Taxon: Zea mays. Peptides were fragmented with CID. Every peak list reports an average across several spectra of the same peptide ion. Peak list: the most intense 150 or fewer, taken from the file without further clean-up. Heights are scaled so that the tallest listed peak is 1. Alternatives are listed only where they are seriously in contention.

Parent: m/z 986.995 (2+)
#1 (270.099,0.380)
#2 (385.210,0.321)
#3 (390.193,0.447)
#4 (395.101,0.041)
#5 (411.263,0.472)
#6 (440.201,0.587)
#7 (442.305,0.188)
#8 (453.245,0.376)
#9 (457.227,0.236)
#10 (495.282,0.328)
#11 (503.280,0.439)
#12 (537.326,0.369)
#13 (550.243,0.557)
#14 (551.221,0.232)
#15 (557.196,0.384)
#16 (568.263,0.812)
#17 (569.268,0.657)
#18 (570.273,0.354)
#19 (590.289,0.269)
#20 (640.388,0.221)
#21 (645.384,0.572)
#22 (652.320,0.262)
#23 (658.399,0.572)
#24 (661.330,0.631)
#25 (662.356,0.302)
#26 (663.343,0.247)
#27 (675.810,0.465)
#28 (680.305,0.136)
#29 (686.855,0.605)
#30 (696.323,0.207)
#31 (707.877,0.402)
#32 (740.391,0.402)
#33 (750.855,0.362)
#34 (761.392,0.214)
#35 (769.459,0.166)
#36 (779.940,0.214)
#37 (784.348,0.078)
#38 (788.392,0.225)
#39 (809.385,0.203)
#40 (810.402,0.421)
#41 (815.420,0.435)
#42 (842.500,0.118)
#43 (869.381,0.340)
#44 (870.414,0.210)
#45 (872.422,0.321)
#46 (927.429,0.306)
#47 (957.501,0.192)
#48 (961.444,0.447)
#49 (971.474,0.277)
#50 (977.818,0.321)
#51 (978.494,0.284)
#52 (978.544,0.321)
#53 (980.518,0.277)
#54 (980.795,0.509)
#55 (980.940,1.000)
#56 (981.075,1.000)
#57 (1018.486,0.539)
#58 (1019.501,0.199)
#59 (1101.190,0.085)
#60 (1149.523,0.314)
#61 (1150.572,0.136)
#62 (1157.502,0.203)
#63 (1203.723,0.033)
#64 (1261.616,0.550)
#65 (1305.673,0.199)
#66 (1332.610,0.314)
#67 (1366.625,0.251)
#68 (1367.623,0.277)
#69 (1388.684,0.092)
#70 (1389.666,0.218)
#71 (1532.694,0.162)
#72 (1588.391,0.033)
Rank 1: QSAGLQQLEEDIASLENK (0.90)
Modifications: none
Molecular formula: C82H137N23O33
Theoretical neutral mass: 1971.9749 Da
Explained intensity: 28%
Bond coverage: 8 of 17
Order not fixed by the main ion series: Q1-G4, Q7-E9, E10-I12, E16-K18
Explained peaks:
  390.193 y3
  503.280 y4
  590.289 y5
  661.330 y6
  1018.486 y9
  1388.684 y12
  815.420 y14^2
  457.227 b5
  872.422 y8-17
  870.414 y16-18^2
  270.099 b3-17
  440.201 b5-17
  568.263 b6-17
  696.323 b7-17
  809.385 b8-17
  1366.625 b13-17
  978.494 p-17^2
  1019.501 y9 13C
  1367.623 b13-17 13C